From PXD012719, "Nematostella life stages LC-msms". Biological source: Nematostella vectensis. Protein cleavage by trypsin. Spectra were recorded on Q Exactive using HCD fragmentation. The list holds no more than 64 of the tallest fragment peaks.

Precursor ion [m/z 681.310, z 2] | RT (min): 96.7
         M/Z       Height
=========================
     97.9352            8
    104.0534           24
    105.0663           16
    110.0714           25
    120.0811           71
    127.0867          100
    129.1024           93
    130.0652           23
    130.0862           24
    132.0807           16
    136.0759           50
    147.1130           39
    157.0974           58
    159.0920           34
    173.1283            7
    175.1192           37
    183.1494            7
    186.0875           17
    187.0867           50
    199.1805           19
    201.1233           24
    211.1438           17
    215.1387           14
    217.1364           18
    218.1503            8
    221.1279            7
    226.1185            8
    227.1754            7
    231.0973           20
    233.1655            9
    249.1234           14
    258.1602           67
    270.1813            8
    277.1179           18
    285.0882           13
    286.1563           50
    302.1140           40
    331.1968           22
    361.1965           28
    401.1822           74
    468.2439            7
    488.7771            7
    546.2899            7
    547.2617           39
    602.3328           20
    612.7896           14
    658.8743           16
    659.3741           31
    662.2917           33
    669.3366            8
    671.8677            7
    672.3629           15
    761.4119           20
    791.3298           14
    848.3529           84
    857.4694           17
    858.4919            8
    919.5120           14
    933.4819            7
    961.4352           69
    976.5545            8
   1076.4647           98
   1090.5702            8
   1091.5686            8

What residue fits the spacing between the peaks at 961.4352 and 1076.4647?
With a residue mass of 115.0269, aspartate (D) matches the gap of 115.0295.

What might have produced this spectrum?
1) VWDLGEDGEWR (almost certain, 99%)

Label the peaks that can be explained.
159.0920 (imm W), 175.1192 (y1), 258.1602 (a2), 286.1563 (b2), 361.1965 (y2), 401.1822 (b3), 547.2617 (y4), 662.2917 (y5), 791.3298 (y6), 848.3529 (y7), 961.4352 (y8), 1076.4647 (y9)

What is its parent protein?
SEH1L (NEMVEDRAFT_v1g135849, A7SWT9), residues 38 to 48.

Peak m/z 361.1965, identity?
The ion y2 gives the peak at m/z 361.1965; it corresponds to the last 2 residues (WR), charge 1+.

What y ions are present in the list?
y1, y2, y4, y5, y6, y7, y8 and y9.

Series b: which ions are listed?
b2 and b3.